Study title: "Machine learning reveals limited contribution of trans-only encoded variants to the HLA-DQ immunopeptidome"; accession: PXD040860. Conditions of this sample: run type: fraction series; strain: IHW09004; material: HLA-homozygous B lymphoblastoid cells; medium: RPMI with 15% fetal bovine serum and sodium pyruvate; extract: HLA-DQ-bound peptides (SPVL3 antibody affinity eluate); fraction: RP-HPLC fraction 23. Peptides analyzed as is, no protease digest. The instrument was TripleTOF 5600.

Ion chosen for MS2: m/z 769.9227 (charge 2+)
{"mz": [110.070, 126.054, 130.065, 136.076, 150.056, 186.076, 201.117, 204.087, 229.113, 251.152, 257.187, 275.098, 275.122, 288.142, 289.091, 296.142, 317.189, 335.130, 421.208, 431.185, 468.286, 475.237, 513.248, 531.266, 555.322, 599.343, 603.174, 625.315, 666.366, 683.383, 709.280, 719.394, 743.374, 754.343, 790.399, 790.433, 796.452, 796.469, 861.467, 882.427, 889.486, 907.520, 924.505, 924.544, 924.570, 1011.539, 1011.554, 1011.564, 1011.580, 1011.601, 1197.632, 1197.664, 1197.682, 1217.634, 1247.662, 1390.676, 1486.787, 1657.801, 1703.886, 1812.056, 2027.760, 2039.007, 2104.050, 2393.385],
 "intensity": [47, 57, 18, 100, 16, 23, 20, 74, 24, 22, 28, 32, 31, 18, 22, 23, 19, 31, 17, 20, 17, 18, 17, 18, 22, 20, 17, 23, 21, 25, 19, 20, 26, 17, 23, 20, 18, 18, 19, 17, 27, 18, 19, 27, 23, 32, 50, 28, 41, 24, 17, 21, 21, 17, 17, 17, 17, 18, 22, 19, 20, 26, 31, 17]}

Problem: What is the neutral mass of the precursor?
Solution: In daltons, 1537.831, from (m/z − 1.00728) × 2.

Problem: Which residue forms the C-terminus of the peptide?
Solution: K (lysine).

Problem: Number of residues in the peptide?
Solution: A total of 13 residues.

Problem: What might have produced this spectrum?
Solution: {"IDIWSQLQSAHLK": "99%"}

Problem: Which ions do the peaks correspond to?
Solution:
immonium H: 110.07
a_2: 201.12
b_2: 229.11
y_4: 468.29
y_5: 555.32
y_6-NH3: 666.37
y_6: 683.38
b_6: 743.37
y_7: 796.47
y_8-NH3: 907.52
y_8: 924.54
y_9: 1011.55
y_10: 1197.63

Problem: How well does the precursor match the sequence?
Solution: Using the theoretical m/z of 769.9199, one obtains an error of +3.6 ppm.

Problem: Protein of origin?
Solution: N-acetyllactosaminide beta-1,3-N-acetylglucosaminyltransferase 2 (B3GNT2, Q9NY97), residues 384 to 396.

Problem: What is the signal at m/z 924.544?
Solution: Peak m/z 924.544 -> y_8: the last 8 residues (QLQSAHLK), charge 1+.